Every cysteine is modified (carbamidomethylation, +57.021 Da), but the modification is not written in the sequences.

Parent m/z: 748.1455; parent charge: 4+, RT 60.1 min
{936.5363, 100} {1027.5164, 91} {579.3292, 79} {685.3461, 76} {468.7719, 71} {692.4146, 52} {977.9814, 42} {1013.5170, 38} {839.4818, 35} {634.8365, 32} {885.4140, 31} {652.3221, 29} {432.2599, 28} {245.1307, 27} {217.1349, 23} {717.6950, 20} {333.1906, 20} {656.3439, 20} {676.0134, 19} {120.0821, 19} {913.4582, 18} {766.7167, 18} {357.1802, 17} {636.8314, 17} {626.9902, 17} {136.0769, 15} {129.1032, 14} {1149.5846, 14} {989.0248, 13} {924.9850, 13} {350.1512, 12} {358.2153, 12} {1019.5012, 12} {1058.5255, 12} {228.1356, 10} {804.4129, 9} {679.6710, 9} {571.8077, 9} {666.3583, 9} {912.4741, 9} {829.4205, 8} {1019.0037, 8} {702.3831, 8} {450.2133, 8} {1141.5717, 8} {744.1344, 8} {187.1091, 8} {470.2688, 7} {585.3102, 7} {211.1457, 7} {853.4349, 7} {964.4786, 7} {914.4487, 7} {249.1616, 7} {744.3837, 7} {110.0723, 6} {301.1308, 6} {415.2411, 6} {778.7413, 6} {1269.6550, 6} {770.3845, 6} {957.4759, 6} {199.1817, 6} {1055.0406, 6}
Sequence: VRVEGDNDKKNPREEGMVPFIFVGTR, fairly confident, 90%
Bond coverage: 12 of 25
Protein match: RNA-binding protein FXR2 (FXR2, P51116)
Neutral mass: 2988.553 Da
Residues the ladder does not order: V1-D6, N11-M17, G24-R26
Ions assigned:
{936.5363, 100}[y8+] {1027.5164, 91}[b18++] {579.3292, 79}[y5+] {685.3461, 76}[b18+++] {468.7719, 71}[y8++] {692.4146, 52}[y6+] {977.9814, 42}[b17++] {1013.5170, 38}[b9+] {839.4818, 35}[y7+] {634.8365, 32}[?] {885.4140, 31}[b8+] {652.3221, 29}[b17+++] {432.2599, 28}[y4+] {245.1307, 27}[internal-PF] {217.1349, 23}[internal-PF-CO] {717.6950, 20}[b19+++] {333.1906, 20}[y3+] {656.3439, 20}[b6+] {676.0134, 19}[?] {120.0821, 19}[imm F] {913.4582, 18}[?] {766.7167, 18}[b20+++] {357.1802, 17}[?] {636.8314, 17}[?] {626.9902, 17}[?] {136.0769, 15}[?] {129.1032, 14}[?] {1149.5846, 14}[b20++] {989.0248, 13}[y17++] {924.9850, 13}[y16++] {350.1512, 12}[?] {358.2153, 12}[internal-PFI] {1019.5012, 12}[b18-NH3++ iso1] {1058.5255, 12}[?] {228.1356, 10}[?] {804.4129, 9}[b21+++] {679.6710, 9}[?] {571.8077, 9}[?] {666.3583, 9}[?] {912.4741, 9}[?] {829.4205, 8}[?] {1019.0037, 8}[b18-NH3++] {702.3831, 8}[y18+++] {450.2133, 8}[?] {1141.5717, 8}[?] {744.1344, 8}[?] {187.1091, 8}[?] {470.2688, 7}[?] {585.3102, 7}[?] {211.1457, 7}[?] {853.4349, 7}[b22+++] {964.4786, 7}[?] {914.4487, 7}[?] {249.1616, 7}[?] {744.3837, 7}[?] {110.0723, 6}[?] {301.1308, 6}[?] {415.2411, 6}[?] {778.7413, 6}[y20+++] {1269.6550, 6}[?] {770.3845, 6}[b7+] {957.4759, 6}[?] {199.1817, 6}[?] {1055.0406, 6}[?]

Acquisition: Sample from Homo sapiens. Sample details: extract: whole proteome; method: triplex SILAC (light/medium/heavy), basic reversed-phase fractionation, Q Exactive; silac mix: light DMSO, medium lenalidomide 1 uM, heavy lenalidomide 10 uM; fraction: 19. Protein cleavage by trypsin. Dissociation method: HCD.